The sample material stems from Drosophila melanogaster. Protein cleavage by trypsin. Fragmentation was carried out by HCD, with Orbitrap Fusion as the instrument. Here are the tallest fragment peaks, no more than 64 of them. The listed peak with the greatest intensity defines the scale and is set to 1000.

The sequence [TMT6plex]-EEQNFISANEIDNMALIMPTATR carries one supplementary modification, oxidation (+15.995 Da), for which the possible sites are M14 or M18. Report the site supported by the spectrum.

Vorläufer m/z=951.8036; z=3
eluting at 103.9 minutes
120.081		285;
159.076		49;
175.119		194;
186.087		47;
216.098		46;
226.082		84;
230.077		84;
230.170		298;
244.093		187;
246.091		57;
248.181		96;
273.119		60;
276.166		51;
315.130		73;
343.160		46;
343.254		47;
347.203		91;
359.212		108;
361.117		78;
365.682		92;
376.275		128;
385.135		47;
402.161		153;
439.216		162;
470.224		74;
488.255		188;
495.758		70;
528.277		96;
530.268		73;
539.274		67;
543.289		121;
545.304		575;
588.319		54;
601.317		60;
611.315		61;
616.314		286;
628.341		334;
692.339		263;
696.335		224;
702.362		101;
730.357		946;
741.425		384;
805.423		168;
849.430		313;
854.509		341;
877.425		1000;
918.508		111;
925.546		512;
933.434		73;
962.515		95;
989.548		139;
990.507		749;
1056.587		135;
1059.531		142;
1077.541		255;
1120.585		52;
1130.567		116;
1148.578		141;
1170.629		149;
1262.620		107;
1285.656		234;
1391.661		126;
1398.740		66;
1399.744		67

The signal assigned to y6 at 692.339, y7 at 805.423 and y9 at 989.548 is compatible with M18 and not with M14. The location is M18: [TMT6plex]-EEQNFISANEIDNMALIM[Oxidation]PTATR.

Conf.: very high, 99%
Explained peaks: y1 (175.119) | y2 (276.166) | y3 (347.203) | y5 (545.304) | y6 (692.339) | y7 (805.423) | y8 (918.508) | y9 (989.548) | y10 (1120.585) | b1 (359.212) | b2 (488.255) | b3 (616.314) | b4 (730.357) | b5 (877.425) | b6 (990.507) | b7 (1077.541) | b8 (1148.578) | b9 (1262.620) | b10 (1391.661) | y5-NH3 (528.277) | y6-CH4SO (628.341) | y7-CH4SO (741.425) | y8-CH4SO (854.509) | y9-CH4SO (925.546) | y10-CH4SO (1056.587) | y11-CH4SO (1170.629) | y12-CH4SO (1285.656) | y13-CH4SO (1398.740) | b7-H2O (1059.531) | b8-H2O (1130.567) | a3 (588.319) | a4 (702.362) | a5 (849.430) | a6 (962.515) | internal SA (159.076) | internal AN (186.087) | internal NE-CO (216.098) | internal NE-H2O (226.082) | internal DN (230.077) | internal NE (244.093) | internal NM (246.091) | internal SAN (273.119) | internal ANE (315.130) | internal IDN (343.160) | internal DNM (361.117) | internal SANE (402.161) | immonium F (120.081) | intact tag (230.170) | y13-CH4SO isotope (1399.744)